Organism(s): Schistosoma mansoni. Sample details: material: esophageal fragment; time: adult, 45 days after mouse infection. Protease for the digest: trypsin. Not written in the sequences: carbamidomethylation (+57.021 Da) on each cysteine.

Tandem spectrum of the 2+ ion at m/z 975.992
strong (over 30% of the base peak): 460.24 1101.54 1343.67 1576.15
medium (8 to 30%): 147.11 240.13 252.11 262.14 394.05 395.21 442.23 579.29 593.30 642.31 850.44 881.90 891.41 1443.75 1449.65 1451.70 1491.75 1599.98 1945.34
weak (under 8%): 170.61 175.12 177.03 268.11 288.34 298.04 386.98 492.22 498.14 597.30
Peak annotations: y1 147.11; b2-H2O 240.13; int(HN) 252.11; y2 262.14; b3 395.21; y4-H2O 442.23; y4 460.24; b4-NH3 492.22; y5-H2O 579.29; y5 597.30; int(PIMYH) 642.31; b7 850.44; y7 891.41; y9 1101.54; y11 1343.67; b12 1491.75
Top candidate: KEHNVELPIMYHPTDK (confidence 99%)
Modified residues: none
Chemical formula: C87H135N23O26S
Bond coverage: 8 of 15
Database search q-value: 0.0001
Taxon: Schistosoma mansoni
Observed mass: 1949.969 Da
Residues the ladder does not order: K1-H3, N4-V5, E6-L7, P8-I9, M10-Y11, P13-T14